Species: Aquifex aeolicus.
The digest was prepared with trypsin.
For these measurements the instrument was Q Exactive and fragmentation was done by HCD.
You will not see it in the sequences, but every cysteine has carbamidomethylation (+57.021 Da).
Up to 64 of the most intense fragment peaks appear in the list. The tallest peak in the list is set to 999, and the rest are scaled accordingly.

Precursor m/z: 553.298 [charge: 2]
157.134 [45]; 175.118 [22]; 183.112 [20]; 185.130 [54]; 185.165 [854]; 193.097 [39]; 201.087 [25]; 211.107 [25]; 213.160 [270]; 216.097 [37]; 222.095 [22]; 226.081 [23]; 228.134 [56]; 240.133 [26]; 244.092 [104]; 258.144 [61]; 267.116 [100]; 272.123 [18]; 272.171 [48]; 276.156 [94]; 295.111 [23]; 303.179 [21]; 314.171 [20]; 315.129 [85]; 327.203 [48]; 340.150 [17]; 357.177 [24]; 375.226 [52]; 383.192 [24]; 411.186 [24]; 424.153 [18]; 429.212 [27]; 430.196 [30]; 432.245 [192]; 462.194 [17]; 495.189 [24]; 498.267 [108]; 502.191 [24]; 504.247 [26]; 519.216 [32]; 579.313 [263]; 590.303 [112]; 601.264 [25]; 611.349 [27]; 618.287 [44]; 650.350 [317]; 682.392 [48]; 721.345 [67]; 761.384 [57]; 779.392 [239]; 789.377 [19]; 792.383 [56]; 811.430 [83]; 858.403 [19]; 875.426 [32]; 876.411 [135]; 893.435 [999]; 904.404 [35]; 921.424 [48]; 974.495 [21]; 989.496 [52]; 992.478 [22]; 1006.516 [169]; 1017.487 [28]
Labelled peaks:
276.156 y2
375.226 y3
432.245 y4
579.313 y5
650.350 y6
779.392 y7
893.435 y8
1006.516 y9
213.160 b2
327.203 b3
258.144 y2-H2O
761.384 y7-H2O
875.426 y8-H2O
876.411 y8-NH3
989.496 y9-NH3
185.165 a2
201.087 internal EA
216.097 internal NE-CO
226.081 internal NE-H2O
228.134 internal LN
244.092 internal NE
315.129 internal NEA
357.177 internal LNE
462.194 internal NEAF
Peptide: VLNEAFGVEK
P(correct): 0.99
Formula: C50H80N12O16; Matched intensity: 74%; Bond coverage: 8 of 9; Precursor neutral mass: 1104.581 Da
Probably mixed in: MYEAIPEPR (2+), giving y1 175.118, y2 272.171, b2 295.111, b3 424.153, b4 495.189, y4 498.267, y5 611.349, y7 811.430, y8 974.495